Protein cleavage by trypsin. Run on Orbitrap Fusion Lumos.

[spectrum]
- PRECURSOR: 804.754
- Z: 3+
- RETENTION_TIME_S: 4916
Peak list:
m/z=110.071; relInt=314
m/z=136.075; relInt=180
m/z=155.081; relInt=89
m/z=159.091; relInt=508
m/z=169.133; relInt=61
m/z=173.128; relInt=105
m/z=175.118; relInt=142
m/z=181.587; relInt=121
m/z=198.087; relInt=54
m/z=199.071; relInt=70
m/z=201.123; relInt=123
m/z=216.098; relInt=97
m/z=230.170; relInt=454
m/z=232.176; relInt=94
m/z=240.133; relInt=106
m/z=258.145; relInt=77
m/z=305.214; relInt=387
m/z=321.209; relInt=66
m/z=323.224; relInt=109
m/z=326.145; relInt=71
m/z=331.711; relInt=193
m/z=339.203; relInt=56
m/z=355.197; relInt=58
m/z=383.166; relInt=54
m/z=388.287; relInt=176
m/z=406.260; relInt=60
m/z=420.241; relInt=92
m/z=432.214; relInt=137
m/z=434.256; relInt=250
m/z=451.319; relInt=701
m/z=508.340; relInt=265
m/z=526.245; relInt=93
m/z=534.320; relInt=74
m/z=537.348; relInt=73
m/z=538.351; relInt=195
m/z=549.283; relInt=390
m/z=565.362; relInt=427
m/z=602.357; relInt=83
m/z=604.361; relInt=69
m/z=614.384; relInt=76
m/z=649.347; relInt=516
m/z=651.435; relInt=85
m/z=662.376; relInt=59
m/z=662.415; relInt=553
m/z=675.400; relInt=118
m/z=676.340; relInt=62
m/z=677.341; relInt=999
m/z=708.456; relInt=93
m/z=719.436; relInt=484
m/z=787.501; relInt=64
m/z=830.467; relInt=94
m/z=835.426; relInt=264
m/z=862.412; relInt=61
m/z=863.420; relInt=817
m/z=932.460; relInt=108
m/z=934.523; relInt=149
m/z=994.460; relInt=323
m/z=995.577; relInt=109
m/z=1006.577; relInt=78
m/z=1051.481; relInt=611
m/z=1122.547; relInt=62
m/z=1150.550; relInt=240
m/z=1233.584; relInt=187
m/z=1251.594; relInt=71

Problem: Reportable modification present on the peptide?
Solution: Yes, this peptide carries a TMTpro tag on the N-terminus and a TMTpro tag on K17.

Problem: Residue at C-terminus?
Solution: K, that is, lysine.

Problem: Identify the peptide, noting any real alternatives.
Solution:
- (tmtpro)-EDQWMGVTVQSQGPGGK(tmtpro)	0.99

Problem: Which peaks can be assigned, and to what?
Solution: 155.08 int. GP | 159.09 imm(W) | 173.13 int. VT-CO | 198.09 int. QS-H2O | 201.12 int. VT | 216.10 int. QS | 240.13 int. GVT-H2O | 258.15 int. GVT | 305.21 intact tag | 331.71 y4²⁺ | 406.26 a1 | 434.26 b1 | 451.32 y1 | 508.34 y2 | 549.28 b2 | 565.36 y3 | 649.35 a3 | 662.42 y4 | 677.34 b3 | 719.44 y5 | 830.47 y6-NH3 | 835.43 a4 | 863.42 b4 | 934.52 y7 | 994.46 b5 | 1051.48 b6 | 1150.55 b7 | 1233.58 b8-H2O | 1251.59 b8

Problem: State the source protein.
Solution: Integrin alpha-6 (Itga6, Q61739), residues 111 to 127.

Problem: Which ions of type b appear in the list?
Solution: b1, b2, b3, b4, b5, b6, b7 and b8.

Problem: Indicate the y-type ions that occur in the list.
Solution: y1, y2, y3, y4, y5 and y7.

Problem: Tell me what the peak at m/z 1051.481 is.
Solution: For m/z 1051.481, the assignment is b6: the first 6 residues (EDQWMG), charge 1+.